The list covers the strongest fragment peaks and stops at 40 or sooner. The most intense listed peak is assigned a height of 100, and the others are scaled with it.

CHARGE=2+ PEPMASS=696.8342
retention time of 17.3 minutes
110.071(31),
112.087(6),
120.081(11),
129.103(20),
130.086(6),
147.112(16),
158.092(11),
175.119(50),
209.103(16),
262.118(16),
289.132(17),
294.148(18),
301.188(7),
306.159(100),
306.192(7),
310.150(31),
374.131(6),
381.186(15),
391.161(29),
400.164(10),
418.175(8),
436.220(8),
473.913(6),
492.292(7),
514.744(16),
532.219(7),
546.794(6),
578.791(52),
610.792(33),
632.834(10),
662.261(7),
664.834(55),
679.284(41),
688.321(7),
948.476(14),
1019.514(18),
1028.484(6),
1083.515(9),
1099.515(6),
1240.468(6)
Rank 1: TAHAM(ox)TSLQAAM(ox)K [high]
Mods: oxidation on M5 and oxidation on M12
Elemental formula: C56H97N17O20S2
Theoretical neutral mass: 1391.6537 Da
Mass error: +0.1 ppm
Share of listed intensity explained: 50%
Backbone bonds with an ion: 7 of 12
Protein match: Peptidase M1 leukotriene A4 hydrolase/aminopeptidase C-terminal domain-containing protein (AXG93_3102s1340, A0A176W8A8)
Position in protein: 399-411
Organism: Marchantia polymorpha
Measured neutral mass: 1391.654 Da
Order not shown by the fragments: T1-A2, M5-Q9
Peak annotations:
* 664.83 = p-CH4SO^2
* 578.79 = y(11)-CH4SO^2
* 610.79 = y(11)^2
* 110.07 = imm(H)
* 310.15 = b(3)
* 129.10 = y(1)-H2O
* 294.15 = y(2)
* 1019.51 = y(10)-CH4SO
* 147.11 = y(1)
* 514.74 = b(10)^2
* 381.19 = b(4)
* 948.48 = y(9)-CH4SO
* 1083.52 = y(10)
* 418.18 = internal QAAM(ox)
* 436.22 = y(4)
* 301.19 = y(3)-CH4SO
* 688.32 = p-NH3^2
* 1099.52 = b(11)
* 1028.48 = b(10)
* 130.09 = y(1)-NH3

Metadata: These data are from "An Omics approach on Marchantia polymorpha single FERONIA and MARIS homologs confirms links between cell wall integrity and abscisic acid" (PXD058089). Derived from Marchantia polymorpha. Peptides were produced with trypsin as the protease. The instrument was Q Exactive Plus, and the fragmentation method was HCD.